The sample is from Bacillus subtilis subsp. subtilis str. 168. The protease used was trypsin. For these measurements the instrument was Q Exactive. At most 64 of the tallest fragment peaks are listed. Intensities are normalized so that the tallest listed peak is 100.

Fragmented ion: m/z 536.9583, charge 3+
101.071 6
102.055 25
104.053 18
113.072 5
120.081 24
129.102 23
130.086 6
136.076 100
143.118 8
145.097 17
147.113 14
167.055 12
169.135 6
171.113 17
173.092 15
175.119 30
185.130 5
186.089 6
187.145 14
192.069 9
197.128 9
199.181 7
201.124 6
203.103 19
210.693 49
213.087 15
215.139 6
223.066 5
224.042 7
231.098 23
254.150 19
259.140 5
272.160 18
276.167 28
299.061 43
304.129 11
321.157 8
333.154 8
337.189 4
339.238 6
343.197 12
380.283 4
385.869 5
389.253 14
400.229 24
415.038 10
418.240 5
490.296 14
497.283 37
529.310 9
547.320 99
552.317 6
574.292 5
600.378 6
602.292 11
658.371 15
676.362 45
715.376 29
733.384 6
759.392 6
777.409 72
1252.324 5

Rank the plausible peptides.
IGTIAGGYVTEGTITR (prob. 99%)

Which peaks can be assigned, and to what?
immonium Y 136.08 | y5 547.32 | y7 777.41 | y6 676.36 | y1 175.12 | b8-H2O 715.38 | y2 276.17 | immonium E 102.06 | TE internal 231.10 | b3-H2O 254.15 | TE-CO internal 203.10 | b3 272.16 | b2 171.11 | TE-H2O internal 213.09 | y4 490.30 | TI-CO internal 187.15 | y3 389.25 | GTIA internal 343.20 | TI-H2O internal 197.13 | y5-H2O 529.31 | a2 143.12 | VT internal 201.12 | y7-H2O 759.39 | TI internal 215.14 | AGG internal 186.09 | b8 733.38 | b7-H2O 552.32 | IA internal 185.13 | y2-NH3 259.14

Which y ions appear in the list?
y1, y2, y3, y4, y5, y6 and y7.

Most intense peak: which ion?
What appears at m/z 136.076 is immonium Y, namely the immonium ion of tyrosine.

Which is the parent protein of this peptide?
Translation initiation factor IF-2 (infB, P17889), residues 637 to 652.